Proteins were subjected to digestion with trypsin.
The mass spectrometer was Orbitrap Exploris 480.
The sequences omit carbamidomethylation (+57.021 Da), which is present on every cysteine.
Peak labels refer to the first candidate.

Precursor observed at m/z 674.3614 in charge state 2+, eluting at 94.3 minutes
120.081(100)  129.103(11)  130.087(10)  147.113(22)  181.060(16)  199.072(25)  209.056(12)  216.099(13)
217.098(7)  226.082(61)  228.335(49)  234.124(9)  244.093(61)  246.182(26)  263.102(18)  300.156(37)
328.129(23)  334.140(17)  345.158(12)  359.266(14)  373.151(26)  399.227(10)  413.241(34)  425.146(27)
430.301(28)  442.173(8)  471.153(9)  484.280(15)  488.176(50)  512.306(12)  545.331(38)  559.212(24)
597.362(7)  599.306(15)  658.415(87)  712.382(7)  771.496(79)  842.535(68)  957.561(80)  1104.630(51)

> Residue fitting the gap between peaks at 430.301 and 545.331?
It works out to 115.030, which fits aspartate (D) (residue mass 115.027).

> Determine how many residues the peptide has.
12 residues.

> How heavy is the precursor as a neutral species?
Multiplying (m/z − 1.00728) by 2 gives a neutral mass of 1346.708 Da.

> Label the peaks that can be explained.
147.113 [y1], 246.182 [y2], 359.266 [y3], 430.301 [y4], 545.331 [y5], 658.415 [y6], 771.496 [y7], 842.535 [y8], 957.561 [y9], 1104.630 [y10], 244.093 [b2], 129.103 [y1-18], 130.087 [y1-17], 226.082 [b2-18], 373.151 [b3-18], 488.176 [b4-18], 559.212 [b5-18], 216.099 [a2], 263.102 [FD internal], 300.156 [DAL internal], 334.140 [FDA internal], 399.227 [DALV internal], 413.241 [DALL internal], 120.081 [Imm-F]

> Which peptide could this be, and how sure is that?
ENFDALLDALVK
Confidence: 99%

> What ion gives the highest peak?
The signal at m/z 120.081 corresponds to Imm-F, namely the immonium ion of phenylalanine.